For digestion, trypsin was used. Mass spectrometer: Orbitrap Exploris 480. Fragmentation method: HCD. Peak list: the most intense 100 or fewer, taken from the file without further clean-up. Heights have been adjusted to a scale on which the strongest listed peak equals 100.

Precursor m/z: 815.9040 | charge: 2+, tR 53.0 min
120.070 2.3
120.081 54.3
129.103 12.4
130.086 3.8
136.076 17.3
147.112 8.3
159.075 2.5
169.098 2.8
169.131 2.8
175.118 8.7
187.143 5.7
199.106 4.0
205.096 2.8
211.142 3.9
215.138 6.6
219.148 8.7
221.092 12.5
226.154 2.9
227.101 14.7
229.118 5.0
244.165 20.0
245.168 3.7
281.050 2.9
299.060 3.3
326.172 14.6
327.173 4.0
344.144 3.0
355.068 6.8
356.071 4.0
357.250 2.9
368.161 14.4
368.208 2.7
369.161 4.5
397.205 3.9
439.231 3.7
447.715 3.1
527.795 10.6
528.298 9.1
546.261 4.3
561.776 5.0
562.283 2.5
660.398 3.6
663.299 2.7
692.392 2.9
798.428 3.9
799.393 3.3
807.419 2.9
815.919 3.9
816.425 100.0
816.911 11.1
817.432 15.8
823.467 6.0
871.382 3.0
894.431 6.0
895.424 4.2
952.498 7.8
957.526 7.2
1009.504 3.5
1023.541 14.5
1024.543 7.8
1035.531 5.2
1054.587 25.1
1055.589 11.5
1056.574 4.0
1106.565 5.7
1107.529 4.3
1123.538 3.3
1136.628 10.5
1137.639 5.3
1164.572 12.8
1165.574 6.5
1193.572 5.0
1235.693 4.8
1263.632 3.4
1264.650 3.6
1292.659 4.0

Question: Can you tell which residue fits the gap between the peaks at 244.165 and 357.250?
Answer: A difference of 113.085 is observed; it matches leucine or isoleucine (L/I), residue mass 113.084.

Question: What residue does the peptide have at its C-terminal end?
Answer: K, that is, lysine.

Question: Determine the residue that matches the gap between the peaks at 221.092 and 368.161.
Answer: The separation is 147.069, consistent with phenylalanine (F) at residue mass 147.068.

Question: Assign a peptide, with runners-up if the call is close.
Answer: YGFVEDIDSFTIPK (very high)

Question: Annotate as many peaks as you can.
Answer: 147.112 = y1, 244.165 = y2, 357.250 = y3, 692.392 = y6, 807.419 = y7, 1035.531 = y9, 1164.572 = y10, 1263.632 = y11, 221.092 = b2, 368.161 = b3, 129.103 = y1-H2O, 130.086 = y1-NH3, 226.154 = y2-H2O, 344.144 = internal VED, 120.081 = imm(F), 136.076 = imm(Y), 245.168 = y2 13C, 369.161 = b3 13C, 1165.574 = y10 13C
Likely co-fragmented peptide: AEEGHSLGLIDAVVPPAELVTTAR, 3+, precursor 815.77. Ions: 175.118 = y1, 660.398 = y6, 894.431 = b9, 957.526 = y9, 1054.587 = y10, 1193.572 = b12